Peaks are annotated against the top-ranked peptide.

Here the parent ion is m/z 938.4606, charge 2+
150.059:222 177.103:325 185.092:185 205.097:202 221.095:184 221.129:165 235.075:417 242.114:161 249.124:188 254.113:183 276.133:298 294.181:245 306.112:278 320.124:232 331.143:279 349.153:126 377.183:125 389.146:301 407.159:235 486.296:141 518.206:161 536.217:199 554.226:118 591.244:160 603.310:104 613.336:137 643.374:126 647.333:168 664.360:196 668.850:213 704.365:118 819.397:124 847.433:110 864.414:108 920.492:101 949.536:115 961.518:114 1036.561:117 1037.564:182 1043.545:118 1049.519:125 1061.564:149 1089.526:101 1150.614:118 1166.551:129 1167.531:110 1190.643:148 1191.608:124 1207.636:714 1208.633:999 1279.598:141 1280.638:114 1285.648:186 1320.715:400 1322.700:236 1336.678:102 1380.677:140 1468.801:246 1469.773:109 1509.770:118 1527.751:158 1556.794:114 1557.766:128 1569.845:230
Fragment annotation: y1 (150.06) | a2 (177.10) | b2 (205.10) | y2 (221.10) | b3 (320.12) | y3-H2O (331.14) | y3 (349.15) | b6 (591.24) | b15-H2O(2+) (819.40) | y9 (1089.53) | b11 (1166.55) | y11 (1285.65) | b13 (1380.68) | b14 (1527.75) | y14 (1556.79)
Call: GFDPSSPVLHELTFQAM
Estimated confidence: 98%
Error: +10.3 ppm | Matched intensity: 22% | Source protein: Syntaxin-binding protein 1 (Stxbp1, O08599) | Organism: Mus musculus | Peptide ends: one end was not made by the enzyme | Order not fixed by the main ion series: G1-F2, P4-S6, P7-V8, L9-E11, L12-T13

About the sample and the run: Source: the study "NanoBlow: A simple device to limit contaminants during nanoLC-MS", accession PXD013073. Origin (species): Mus musculus. Experimental condition: material: brain tryptic digest; dose: 100 ng peptide injected. Enzymatic digestion was performed using trypsin. Instrument: Q Exactive (fragmentation by HCD).